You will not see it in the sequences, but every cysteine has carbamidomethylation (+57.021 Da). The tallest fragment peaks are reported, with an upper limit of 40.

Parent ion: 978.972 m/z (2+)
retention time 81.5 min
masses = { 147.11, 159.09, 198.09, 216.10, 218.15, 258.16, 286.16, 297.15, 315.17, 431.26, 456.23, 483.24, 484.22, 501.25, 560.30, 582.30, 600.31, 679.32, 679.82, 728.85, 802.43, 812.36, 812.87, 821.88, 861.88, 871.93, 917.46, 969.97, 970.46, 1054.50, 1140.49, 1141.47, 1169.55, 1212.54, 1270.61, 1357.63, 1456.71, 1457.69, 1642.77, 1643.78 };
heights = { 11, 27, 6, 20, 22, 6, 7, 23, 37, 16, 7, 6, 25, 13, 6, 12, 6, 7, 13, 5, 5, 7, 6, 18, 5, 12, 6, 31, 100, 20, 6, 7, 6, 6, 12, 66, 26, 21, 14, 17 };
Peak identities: 147.11 -> y1 +K, 218.15 -> y2 +A, 431.26 -> y4 +NV, 560.30 -> y5 +E, 802.43 -> y7 +EI, 917.46 -> y8 +D, 1054.50 -> y9 +H, 1169.55 -> y10 +D, 1270.61 -> y11 +T, 1357.63 -> y12 +S, 679.32 -> y12^2, 1456.71 -> y13 +V, 728.85 -> y13^2, 1642.77 -> y14 +W, 821.88 -> y14^2, 216.10 -> b2 +QS, 315.17 -> b3 +V, 501.25 -> b4 +W, 600.31 -> b5 +V, 812.87 -> y14-18^2, 198.09 -> b2-18, 297.15 -> b3-18, 483.24 -> b4-18, 484.22 -> b4-17, 582.30 -> b5-18, 812.36 -> b14-17^2, 861.88 -> b15-17^2, 969.97 -> p-18^2, 970.46 -> p-17^2, 258.16 -> VW-28 internal, 286.16 -> VW internal, 159.09 -> imm. W, 1643.78 -> y14 13C
Sequence: QSVWVSTDHDEIENVAK
Certainty: secure
Other candidates: n/a
Mods: none
Chemical formula: C84H129N23O31
Bonds covered: 13 of 16
Protein: N-acylneuraminate cytidylyltransferase (CMAS, Q8NFW8)
Measured neutral mass: 1955.929 Da

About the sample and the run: The material is from Homo sapiens. Sample details: material: peripheral blood mononuclear cell nuclear extract; treatment: none (nuclear proteome); extract: nuclear extract, FASP digest; method: label-free, SAX fractionation; fraction: SAX pH 4. Tandem mass spectra were obtained by HCD.